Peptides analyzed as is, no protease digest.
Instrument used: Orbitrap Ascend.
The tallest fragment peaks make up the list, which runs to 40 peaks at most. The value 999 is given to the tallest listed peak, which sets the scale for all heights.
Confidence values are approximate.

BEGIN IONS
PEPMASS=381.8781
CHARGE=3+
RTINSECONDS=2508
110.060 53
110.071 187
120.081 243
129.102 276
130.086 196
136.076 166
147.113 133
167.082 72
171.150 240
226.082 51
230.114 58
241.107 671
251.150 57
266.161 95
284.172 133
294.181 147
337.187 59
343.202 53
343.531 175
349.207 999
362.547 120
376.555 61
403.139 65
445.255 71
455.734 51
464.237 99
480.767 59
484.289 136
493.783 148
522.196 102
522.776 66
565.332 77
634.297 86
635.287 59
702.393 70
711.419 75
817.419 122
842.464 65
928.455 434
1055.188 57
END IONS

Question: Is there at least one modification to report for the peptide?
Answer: None.

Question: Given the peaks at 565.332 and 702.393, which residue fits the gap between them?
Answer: Gap: 137.061 | Match: histidine (H) | Residue mass: 137.059

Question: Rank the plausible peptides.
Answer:
1) VVQDHSALFK - very strong

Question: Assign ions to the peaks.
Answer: 110.071 (H immonium); 120.081 (F immonium); 129.102 (y1-H2O); 130.086 (y1-NH3); 147.113 (y1); 171.150 (a2); 294.181 (y2); 464.237 (y8-H2O^2+); 522.776 (y9^2+); 565.332 (y5); 702.393 (y6); 817.419 (y7); 928.455 (y8-NH3)